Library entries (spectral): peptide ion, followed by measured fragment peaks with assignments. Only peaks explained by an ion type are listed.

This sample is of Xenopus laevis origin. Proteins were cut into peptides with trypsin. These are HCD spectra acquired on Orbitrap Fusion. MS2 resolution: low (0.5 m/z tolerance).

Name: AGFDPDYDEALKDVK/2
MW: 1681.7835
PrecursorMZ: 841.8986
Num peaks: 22
120.17 14 F immonium
129.11 25 b(2)+
147.13 18 y(1)+
246.13 41 y(2)+
276.10 16 b(3)+
361.16 15 y(3)+
391.17 27 b(4)+
392.17 9 b(4)+ isotope
489.25 16 y(4)+
646.96 100 y(11)++
673.36 11 y(6)+
695.40 9 y(12)-H2O++
704.52 19 y(12)++
802.37 16 y(7)+
917.43 14 y(8)+
918.36 8 y(8)+ isotope
1080.49 22 y(9)+
1081.55 14 y(9)+ isotope
1195.51 15 y(10)+
1196.59 8 y(10)+ isotope
1292.60 57 y(11)+
1293.59 49 y(11)+ isotope
Est. probability: 0.99

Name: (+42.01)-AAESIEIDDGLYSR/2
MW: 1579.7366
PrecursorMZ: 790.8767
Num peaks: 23
136.12 17 Y immonium
175.06 21 y(1)+
185.11 36 b(2)+
262.11 23 y(2)+
314.09 35 b(3)+
383.10 64 b(4)-H2O+
401.12 26 b(4)+
425.22 24 y(3)+
496.25 37 b(5)-H2O+
595.26 43 y(5)+
625.40 12 y(11)-H2O++ or b(6)-H2O+
710.40 26 y(6)+
825.32 51 y(7)+
826.24 28 y(7)+ isotope
938.44 54 y(8)+
939.33 22 y(8)+ isotope
1050.53 21 y(9)-NH3+
1067.40 100 y(9)+
1068.40 65 y(9)+ isotope
1180.51 23 y(10)+
1181.51 18 y(10)+ isotope
1267.55 31 y(11)+
1268.62 26 y(11)+ isotope
Est. probability: 0.99

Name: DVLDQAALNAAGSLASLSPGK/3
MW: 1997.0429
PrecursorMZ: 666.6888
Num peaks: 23
129.07 21 y(1)-H2O+
147.14 12 y(1)+
187.06 100 a(2)+
215.09 53 b(2)+
301.17 71 y(3)+
328.10 18 b(3)+
357.21 16 b(7)++
388.14 50 y(4)+
443.19 11 b(4)+
501.28 18 y(5)+
588.27 42 y(6)+
642.21 13 b(6)+
659.33 44 y(7)+
660.25 23 y(7)+ isotope
714.59 14 y(16)++
772.34 13 y(8)+
805.99 11 b(17)++
859.43 11 y(9)+
916.54 63 y(10)+
917.49 17 y(10)+ isotope
987.52 23 y(11)+
988.55 11 y(11)+ isotope
1172.60 13 y(13)+
Est. probability: 0.99

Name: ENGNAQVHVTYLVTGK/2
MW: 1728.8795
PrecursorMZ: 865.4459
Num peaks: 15
129.10 100 y(1)-H2O+
147.05 57 y(1)+
204.06 45 y(2)+
226.18 26 b(2)-H2O+
305.22 82 y(3)+
404.27 40 y(4)+
468.33 33 b(5)-H2O+
517.29 33 y(5)+
713.48 37 b(7)+ or b(13)++
744.09 45 y(14)++
781.41 60 y(7)+
856.30 62 precursor-H2O++
1017.58 88 y(9)+
1018.46 37 y(9)+ isotope
1116.59 70 y(10)+
Est. probability: 0.98